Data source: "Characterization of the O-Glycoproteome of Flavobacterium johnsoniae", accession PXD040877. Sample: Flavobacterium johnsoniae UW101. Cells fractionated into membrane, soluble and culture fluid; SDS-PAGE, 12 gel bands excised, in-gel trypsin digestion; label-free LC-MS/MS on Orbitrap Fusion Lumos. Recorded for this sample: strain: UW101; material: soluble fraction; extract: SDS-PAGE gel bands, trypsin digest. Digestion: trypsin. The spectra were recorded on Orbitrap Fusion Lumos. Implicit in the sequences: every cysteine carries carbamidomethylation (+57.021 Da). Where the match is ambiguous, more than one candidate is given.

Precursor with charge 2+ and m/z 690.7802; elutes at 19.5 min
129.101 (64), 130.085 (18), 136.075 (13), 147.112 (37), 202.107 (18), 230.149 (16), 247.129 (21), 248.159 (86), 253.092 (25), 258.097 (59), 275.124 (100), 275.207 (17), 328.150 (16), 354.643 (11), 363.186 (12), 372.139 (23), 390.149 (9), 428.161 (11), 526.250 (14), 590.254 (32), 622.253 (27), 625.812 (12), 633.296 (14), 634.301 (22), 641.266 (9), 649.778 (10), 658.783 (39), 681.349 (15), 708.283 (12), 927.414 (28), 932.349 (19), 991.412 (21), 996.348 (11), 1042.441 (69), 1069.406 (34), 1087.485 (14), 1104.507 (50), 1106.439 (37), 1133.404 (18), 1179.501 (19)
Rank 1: HHDGFNM(ox)YDTK
How sure: almost certain, 99%
Mods: oxidation on M7
Chemical formula: C59H81N17O20S
Calculated mass: 1379.5564 Da
Precursor error: -7.7 ppm
Share of listed intensity explained: 74%
Species: Flavobacterium johnsoniae
Peak annotations:
129.101 64 y1-H2O
130.085 18 y1-NH3
136.075 13 immonium Y
147.112 37 y1
202.107 18 ?
230.149 16 y2-H2O
247.129 21 a2
248.159 86 y2
253.092 25 internal HD
258.097 59 ?
275.124 100 b2
275.207 17 ?
328.150 16 ?
354.643 11 b6^2+
363.186 12 y3
372.139 23 b3-H2O
390.149 9 b3
428.161 11 b7^2+
526.250 14 y4
590.254 32 y10-CH4SO^2+
622.253 27 y10^2+
625.812 12 ?
633.296 14 ?
634.301 22 ?
641.266 9 ?
649.778 10 ?
658.783 39 precursor-CH4SO^2+
681.349 15 ?
708.283 12 b6
927.414 28 y8-CH4SO
932.349 19 ?
991.412 21 y8
996.348 11 ?
1042.441 69 y9-CH4SO
1069.406 34 b9-CH4SO
1087.485 14 ?
1104.507 50 ?
1106.439 37 y9
1133.404 18 b9
1179.501 19 y10-CH4SO